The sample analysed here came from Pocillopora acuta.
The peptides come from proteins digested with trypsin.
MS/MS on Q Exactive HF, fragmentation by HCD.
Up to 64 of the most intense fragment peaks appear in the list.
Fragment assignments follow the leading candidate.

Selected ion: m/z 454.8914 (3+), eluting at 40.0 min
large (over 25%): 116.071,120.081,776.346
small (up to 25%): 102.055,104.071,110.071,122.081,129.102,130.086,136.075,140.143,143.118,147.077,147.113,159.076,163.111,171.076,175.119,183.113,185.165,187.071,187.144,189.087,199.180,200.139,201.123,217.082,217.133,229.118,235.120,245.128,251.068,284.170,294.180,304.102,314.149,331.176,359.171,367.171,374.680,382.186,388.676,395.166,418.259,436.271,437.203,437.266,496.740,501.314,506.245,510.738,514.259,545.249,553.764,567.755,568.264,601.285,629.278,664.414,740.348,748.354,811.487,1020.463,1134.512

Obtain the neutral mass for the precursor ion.
The calculation (m/z − 1.00728) × 3 returns 1361.652 Da.

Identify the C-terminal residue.
Proline, symbol P.

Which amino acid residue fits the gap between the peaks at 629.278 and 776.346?
Spacing 147.068 -> phenylalanine (F), residue mass 147.068.

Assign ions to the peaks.
y1 = 116.071; b2 = 187.071; b4 = 395.166; b6 = 629.278; b7 = 776.346; b7 2+ = 388.676; b8 2+ = 437.203; b9 = 1020.463; b9 2+ = 510.738; b10 = 1134.512; b10 2+ = 567.755; a2 = 159.076; a4 = 367.171; a6 = 601.285; a7 = 748.354; FP-CO internal = 217.133; HP internal = 235.120; FP internal = 245.128; PFN internal = 359.171; PHF internal = 382.186; PHFPFN internal = 740.348; H immonium = 110.071; F immonium = 120.081

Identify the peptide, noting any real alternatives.
DAAHPHFPFNIP
Confidence: 0.99